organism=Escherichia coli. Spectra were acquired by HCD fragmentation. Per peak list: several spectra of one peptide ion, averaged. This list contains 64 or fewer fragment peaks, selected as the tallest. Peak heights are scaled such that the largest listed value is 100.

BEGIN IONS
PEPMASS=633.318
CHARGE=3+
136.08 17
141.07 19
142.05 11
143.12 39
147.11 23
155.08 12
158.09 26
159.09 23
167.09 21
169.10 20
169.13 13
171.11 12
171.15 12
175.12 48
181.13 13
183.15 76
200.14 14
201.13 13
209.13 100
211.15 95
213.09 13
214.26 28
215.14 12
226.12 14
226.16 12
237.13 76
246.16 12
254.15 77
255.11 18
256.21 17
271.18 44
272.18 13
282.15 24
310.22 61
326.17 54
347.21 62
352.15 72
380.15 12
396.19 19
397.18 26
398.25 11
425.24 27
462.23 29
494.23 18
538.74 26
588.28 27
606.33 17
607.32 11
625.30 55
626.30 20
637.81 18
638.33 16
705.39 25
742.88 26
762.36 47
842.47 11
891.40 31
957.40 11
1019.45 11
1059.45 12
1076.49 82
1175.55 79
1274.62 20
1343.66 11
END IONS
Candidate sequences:
1. QLD(+57.02)PLVVGQEHYDTAR, favoured, 70%
2. (+57.02)-QLDPLVVGQEHYDTAR, outside chance, 30%
Positional isomers that this scan does not fully resolve.
Organism: Escherichia coli
What each peak is, taking the likeliest candidate: 175.12 (y1+), 246.16 (y2+), 347.21 (y3+), 462.23 (y4+), 625.30 (y5+), 762.36 (y6+), 891.40 (y7+), 1019.45 (y8+), 1076.49 (y9+), 538.74 (y9++), 1175.55 (y10+), 588.28 (y10++), 1274.62 (y11+), 637.81 (y11++), 742.88 (y13++), 158.09 (y1-NH3+), 1059.45 (y9-NH3+), 396.19 (b3-H2O+), 397.18 (b3-NH3+), 494.23 (b4-NH3+), 606.33 (b5-H2O+), 607.32 (b5-NH3+), 705.39 (b6-H2O+), 310.22 (PLV internal), 380.15 (YDT internal), 136.08 (imm. Y), 626.30 (y5+ isotope), 638.33 (y11++ isotope)